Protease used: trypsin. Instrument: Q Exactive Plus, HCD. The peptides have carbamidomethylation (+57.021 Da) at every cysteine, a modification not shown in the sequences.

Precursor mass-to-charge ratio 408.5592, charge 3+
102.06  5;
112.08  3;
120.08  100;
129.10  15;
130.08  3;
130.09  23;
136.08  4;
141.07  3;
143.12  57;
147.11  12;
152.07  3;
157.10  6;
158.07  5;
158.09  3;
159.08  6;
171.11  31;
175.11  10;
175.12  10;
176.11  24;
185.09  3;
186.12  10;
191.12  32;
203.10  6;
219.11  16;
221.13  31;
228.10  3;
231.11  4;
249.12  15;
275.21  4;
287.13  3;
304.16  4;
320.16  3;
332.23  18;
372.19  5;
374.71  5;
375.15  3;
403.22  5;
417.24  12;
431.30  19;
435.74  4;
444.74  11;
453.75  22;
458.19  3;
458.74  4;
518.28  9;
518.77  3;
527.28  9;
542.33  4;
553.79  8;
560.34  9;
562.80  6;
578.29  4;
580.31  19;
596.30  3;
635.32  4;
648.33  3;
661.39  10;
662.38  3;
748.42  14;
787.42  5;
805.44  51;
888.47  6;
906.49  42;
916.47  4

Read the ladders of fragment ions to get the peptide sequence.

The precursor at m/z 408.5592 with charge 3+ has a neutral mass of 1222.656 Da.

y series, read from the C-terminus, beginning at water plus a proton (19.018):
y1 147.11: +128.09 = K
y2 275.21: +128.10 = K
y3 332.23: +57.02 = G
y4 431.30: +99.07 = V
y5 560.34: +129.04 = E
y6 661.39: +101.05 = T
y7 748.42: +87.03 = S
y8 805.44: +57.02 = G
y9 906.49: +101.05 = T
From the last y ion to the intact peptide (MH+): 317.17 = a gap (residues unknown)

Combined: {317.17}TGSTEVGKK. These steps give only the mass of each gap.

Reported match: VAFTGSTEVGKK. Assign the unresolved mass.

317.17 = VAF (calculated 317.174)
The peptide's calculated mass is 1222.656 Da.

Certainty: 99%
Ions assigned:
imm(E): 102.06
imm(F): 120.08
y1-H2O: 129.10
y1-NH3: 130.09
int TG-H2O: 141.07
a2: 143.12
y1: 147.11
int VG: 157.10
int TG: 159.08
b2: 171.11
int GK: 186.12
int AF-CO: 191.12
int AF: 219.11
int FT-CO: 221.13
int FT-H2O: 231.11
int FT: 249.12
y2: 275.21
int AFT: 320.16
y3: 332.23
y7++: 374.71
int GSTE: 375.15
y8++: 403.22
y4: 431.30
y9-H2O++: 444.74
y9++: 453.75
y10-H2O++: 518.28
y10-NH3++: 518.77
y10++: 527.28
y5-H2O: 542.33
y11-H2O++: 553.79
y5: 560.34
y11++: 562.80
y6: 661.39
y7: 748.42
y8-H2O: 787.42
y8: 805.44
y9: 906.49